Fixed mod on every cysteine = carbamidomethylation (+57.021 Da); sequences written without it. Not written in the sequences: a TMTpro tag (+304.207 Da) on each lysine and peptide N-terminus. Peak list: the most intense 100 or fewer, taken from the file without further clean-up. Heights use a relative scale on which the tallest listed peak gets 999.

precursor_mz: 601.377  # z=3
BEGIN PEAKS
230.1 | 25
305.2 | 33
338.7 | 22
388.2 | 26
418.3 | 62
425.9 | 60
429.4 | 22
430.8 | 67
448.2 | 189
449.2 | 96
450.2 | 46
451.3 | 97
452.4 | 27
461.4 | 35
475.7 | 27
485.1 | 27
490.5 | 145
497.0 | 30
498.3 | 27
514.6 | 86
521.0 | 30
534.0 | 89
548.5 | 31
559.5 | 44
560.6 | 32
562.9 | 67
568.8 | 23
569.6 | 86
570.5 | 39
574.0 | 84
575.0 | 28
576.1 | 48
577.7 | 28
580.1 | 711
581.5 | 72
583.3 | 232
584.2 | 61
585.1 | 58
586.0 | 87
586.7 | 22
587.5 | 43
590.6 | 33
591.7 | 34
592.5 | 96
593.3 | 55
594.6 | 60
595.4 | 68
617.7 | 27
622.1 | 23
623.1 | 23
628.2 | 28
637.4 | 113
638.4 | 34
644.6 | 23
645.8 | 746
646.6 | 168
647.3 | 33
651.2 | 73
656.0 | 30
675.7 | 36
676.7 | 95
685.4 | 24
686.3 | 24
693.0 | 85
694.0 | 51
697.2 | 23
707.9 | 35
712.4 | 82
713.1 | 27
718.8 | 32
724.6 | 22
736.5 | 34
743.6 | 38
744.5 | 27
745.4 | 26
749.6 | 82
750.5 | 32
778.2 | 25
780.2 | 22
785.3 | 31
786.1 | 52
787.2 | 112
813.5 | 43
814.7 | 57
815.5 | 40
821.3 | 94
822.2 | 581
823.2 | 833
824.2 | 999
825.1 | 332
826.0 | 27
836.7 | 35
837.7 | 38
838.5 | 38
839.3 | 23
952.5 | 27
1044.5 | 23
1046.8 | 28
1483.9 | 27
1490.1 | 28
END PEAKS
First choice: LKESVGEK
Est. probability: 99%
Calculated monoisotopic mass: 1801.1131 Da
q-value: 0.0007
Protein: UBX domain-containing protein 6 (UBXN6, Q9BZV1)
Protein positions: 23-30
Species: Homo sapiens
Measured neutral mass: 1801.109 Da
Marked peaks:
418.3: b1
451.3: y1
452.4: y1 isotope
490.5: b3^2+
534.0: b4^2+
580.1: y2
583.3: b5^2+
637.4: y3
638.4: y3 isotope
676.7: b7^2+
693.0: y7^2+
736.5: y4
822.2: a2
823.2: y5
952.5: y6

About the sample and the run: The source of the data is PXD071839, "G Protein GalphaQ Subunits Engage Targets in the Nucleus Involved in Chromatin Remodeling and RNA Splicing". Taxonomy: Homo sapiens. The sample: strain: HEK293A; material: cells; extract: streptavidin pulldown of biotinylated proteins; multiplexed conditions: Galphaq(Q209L)-TurboID, Galphaq(wild type)-TurboID, TurboID-CaaX control. Digestion: trypsin. These are CID spectra acquired on Orbitrap Fusion. Expect fragment mass errors of up to 0.5 m/z.